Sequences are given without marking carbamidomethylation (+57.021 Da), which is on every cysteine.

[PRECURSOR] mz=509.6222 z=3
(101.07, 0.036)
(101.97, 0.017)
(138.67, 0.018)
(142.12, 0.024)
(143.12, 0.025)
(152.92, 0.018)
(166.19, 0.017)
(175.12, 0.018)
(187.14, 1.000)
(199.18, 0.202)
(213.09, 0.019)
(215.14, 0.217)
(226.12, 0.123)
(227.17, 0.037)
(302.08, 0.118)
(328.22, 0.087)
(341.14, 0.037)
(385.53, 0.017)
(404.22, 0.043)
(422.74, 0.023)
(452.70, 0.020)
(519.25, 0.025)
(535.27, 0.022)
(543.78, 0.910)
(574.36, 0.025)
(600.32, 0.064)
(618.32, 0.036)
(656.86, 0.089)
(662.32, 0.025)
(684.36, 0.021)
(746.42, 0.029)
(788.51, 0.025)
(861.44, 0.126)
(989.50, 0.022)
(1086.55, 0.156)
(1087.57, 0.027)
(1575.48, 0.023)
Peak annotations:
- y1, 175.12
- y3, 404.22
- y4, 519.25
- y5, 618.32
- y6, 746.42
- y7, 861.44
- y8, 989.50
- y9, 1086.55
- y9++, 543.78
- y10++, 600.32
- y11++, 656.86
- b2, 215.14
- b3, 328.22
- y9-NH3++, 535.27
- a2, 187.14
- IL-CO internal, 199.18
- PQ internal, 226.12
- IL internal, 227.17
- PQD internal, 341.14
- imm. Q, 101.07
Hits:
#1 TILIPQDKVDQTR [0.99]
Precursor error: -1.1 ppm | Explained intensity: 88% | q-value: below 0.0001 | Measured neutral mass: 1525.845 Da | Residues the ladder does not order: T1-I2, Q11-T12

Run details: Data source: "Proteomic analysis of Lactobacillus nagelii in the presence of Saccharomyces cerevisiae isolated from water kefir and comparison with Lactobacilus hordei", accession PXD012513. Experimental condition: organism: Liquorilactobacillus hordei; strain: TMW 1.1822; material: whole culture cells; treatment: none (single culture); time: 10 hour; medium: water kefir medium. The protease here was trypsin. Mass spectrometer: Q Exactive HF. Fragmentation method: HCD.